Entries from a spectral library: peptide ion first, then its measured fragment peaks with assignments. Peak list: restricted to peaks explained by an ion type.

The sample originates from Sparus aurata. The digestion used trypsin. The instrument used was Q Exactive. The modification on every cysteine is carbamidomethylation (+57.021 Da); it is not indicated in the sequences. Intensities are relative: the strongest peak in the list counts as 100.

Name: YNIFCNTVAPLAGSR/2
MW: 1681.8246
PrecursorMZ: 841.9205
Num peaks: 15
120.081 13 imm(F)
136.076 43 imm(Y)
261.086 10 b(2)-NH3
278.113 100 b(2)
319.172 16 y(3)
386.203 7 int NTVA
391.197 22 b(3)
600.345 50 y(6)
671.384 64 y(7)
770.448 36 y(8)
871.498 23 y(9)
968.520 13 y(10)-NH3
985.542 26 y(10)
1145.571 63 y(11)
1292.640 43 y(12)
How sure: 0.99

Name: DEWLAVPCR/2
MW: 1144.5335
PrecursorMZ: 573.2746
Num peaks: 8
86.097 27 imm(L/I)
159.092 100 imm(W)
245.077 25 b(2)
415.175 22 y(3)-NH3
432.202 50 y(3)
531.270 42 y(4)
602.306 56 y(5)
715.392 31 y(6)
How sure: 0.99